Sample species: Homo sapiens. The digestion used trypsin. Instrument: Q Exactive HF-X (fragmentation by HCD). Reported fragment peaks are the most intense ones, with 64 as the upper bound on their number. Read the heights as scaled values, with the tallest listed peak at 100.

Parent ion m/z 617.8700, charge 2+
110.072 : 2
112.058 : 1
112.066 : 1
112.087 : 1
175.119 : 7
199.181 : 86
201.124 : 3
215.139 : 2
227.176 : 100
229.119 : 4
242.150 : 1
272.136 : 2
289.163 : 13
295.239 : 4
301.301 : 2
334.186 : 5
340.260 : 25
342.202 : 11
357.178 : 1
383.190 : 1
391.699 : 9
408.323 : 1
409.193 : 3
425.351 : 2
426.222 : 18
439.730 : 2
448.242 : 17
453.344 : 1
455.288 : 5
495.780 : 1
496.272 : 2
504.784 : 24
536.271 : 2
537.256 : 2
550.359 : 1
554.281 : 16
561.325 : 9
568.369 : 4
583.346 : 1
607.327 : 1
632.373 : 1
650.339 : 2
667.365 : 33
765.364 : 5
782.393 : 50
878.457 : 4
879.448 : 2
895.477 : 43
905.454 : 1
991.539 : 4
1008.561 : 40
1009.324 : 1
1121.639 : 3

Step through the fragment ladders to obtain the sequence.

In neutral form, the 2+ precursor at m/z 617.8700 has a mass of 1233.725 Da.

y ladder as read from the C-terminus, with water plus a proton (19.018) as the base:
y1 175.119: +156.101 = R
y2 289.163: +114.044 = N
y3 426.222: +137.059 = H
y4 554.281: +128.059 = Q
y5 667.365: +113.084 = L/I
y6 782.393: +115.028 = D
y7 895.477: +113.084 = L/I
y8 1008.561: +113.084 = L/I
y9 1121.639: +113.078 = L/I
Whole peptide (MH+) minus the last y ion: 113.09 = L/I

The b ladder begins at 1.007 (a proton) and is read from the N-terminus:
b2 227.176: +226.169 = possibly L/I + L/I
b3 340.260: +113.084 = L/I
b4 453.344: +113.084 = L/I
b5 568.369: +115.025 = D

The matching peptide is LLLLDLQHNR; 1233.719 Da is its calculated mass. These steps cannot tell L from I.

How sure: 99%
Peak assignments: b2 227.176; a2 199.181; y6 782.393; y7 895.477; y8 1008.561; y5 667.365; b3 340.260; y8^2+ 504.784; y3 426.222; y7^2+ 448.242; y4 554.281; y2 289.163; int. LLD 342.202; y9^2+ 561.325; y6^2+ 391.699; y1 175.119; int. LLLD 455.288; y5^2+ 334.186; y6-NH3 765.364; y7-NH3 878.457; b5 568.369; y8-NH3 991.539; int. LD 229.119; y9 1121.639; y3-NH3 409.193; int. LD-CO 201.124; y5-NH3 650.339; y4-NH3 537.256; y8-NH3^2+ 496.272; y2-NH3 272.136; y7-NH3^2+ 439.730; y4-H2O 536.271; a4 425.351; imm. H 110.072; int. LQ 242.150; y8-H2O^2+ 495.780; b4 453.344; int. DLQ 357.178; y6-NH3^2+ 383.190; imm. R-NH3 112.087; b5-H2O 550.359